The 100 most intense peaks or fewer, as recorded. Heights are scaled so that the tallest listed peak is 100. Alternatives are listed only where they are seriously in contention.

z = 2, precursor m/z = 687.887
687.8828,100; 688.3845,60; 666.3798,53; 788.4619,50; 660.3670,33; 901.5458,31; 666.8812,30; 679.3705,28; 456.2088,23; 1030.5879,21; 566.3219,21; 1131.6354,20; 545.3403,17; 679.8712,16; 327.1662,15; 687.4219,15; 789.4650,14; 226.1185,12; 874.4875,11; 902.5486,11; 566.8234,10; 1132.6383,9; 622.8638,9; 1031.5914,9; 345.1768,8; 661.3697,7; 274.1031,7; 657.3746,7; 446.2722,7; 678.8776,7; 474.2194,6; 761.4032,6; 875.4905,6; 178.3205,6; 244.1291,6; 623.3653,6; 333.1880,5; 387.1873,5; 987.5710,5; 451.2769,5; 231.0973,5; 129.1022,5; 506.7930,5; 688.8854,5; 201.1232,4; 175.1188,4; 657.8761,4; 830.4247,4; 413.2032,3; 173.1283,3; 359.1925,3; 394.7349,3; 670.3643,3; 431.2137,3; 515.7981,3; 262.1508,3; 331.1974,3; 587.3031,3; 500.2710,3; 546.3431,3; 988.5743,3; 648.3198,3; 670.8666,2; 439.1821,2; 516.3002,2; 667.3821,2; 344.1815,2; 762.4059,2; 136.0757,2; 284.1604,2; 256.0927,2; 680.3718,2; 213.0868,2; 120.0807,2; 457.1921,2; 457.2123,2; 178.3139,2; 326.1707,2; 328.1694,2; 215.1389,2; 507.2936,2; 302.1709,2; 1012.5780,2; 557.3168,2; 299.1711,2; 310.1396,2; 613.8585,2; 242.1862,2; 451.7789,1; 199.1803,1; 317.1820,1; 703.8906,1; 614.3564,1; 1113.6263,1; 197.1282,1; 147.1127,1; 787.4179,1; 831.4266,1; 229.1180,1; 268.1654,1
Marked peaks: y1+ +R 175.1188; y2+ +S 262.1508; y3+ +A 333.1880; y4+ +L 446.2722; y5+ +V 545.3403; y6+ +D 660.3670; y7+ +K 788.4619; y7++ 394.7349; y8+ +I 901.5458; y8++ 451.2769; y9+ +E 1030.5879; y9++ 515.7981; y10+ +T 1131.6354; y10++ 566.3219; y11++ +L 622.8638; b2+ +[+43.0058]-SL 244.1291; b3+ +T 345.1768; b4+ +E 474.2194; b5+ +I 587.3031; b7+ +KD 830.4247; b10++ +VLA 557.3168; y9-H2O+ 1012.5780; y9-H2O++ 506.7930; y11-H2O++ 613.8585; b2-H2O+ 226.1185; b3-H2O+ 327.1662; b4-H2O+ 456.2088; a3+ 317.1820; precursor-H2O++ 678.8776; precursor-NH3++ 679.3705; precursor++ 687.8828; internal LT-H2O 197.1282; internal TE-H2O 213.0868; internal LT 215.1389; internal TE 231.0973; internal IK 242.1862; internal LTE-H2O 326.1707; internal LTE 344.1815; b3-H2O+ isotope 328.1694; y8++ isotope 451.7789; b4-H2O+ isotope 457.2123; y9-H2O++ isotope 507.2936; y9++ isotope 516.3002; y5+ isotope 546.3431; y10++ isotope 566.8234; y11-H2O++ isotope 614.3564; y11++ isotope 623.3653; y6+ isotope 661.3697; precursor-NH3++ isotope 679.8712; precursor-NH3++ 2nd isotope 680.3718; precursor++ isotope 688.3845; precursor++ 2nd isotope 688.8854; y7+ isotope 789.4650; b7+ isotope 831.4266; y8+ isotope 902.5486; y9+ isotope 1031.5914; y10+ isotope 1132.6383
Assignment: [+43.0058]-SLTEIKDVLASR
ID confidence: strong, 90%
Mods: carbamylation on the N-terminus
Elemental formula: C58H103N17O21
Calculated monoisotopic mass: 1373.7514 Da
Matched intensity: 74%
Bond coverage: 11 of 11
Order not fixed by the main ion series: none

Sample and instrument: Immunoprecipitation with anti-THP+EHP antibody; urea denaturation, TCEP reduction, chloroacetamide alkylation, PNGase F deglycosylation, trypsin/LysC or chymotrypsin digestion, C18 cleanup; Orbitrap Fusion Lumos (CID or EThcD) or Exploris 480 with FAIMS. Experimental condition: organism: Homo sapiens; method: Orbitrap Fusion Lumos, trypsin digest, EThcD. Enzyme used for proteolysis: trypsin. Ions fragmented via HCD.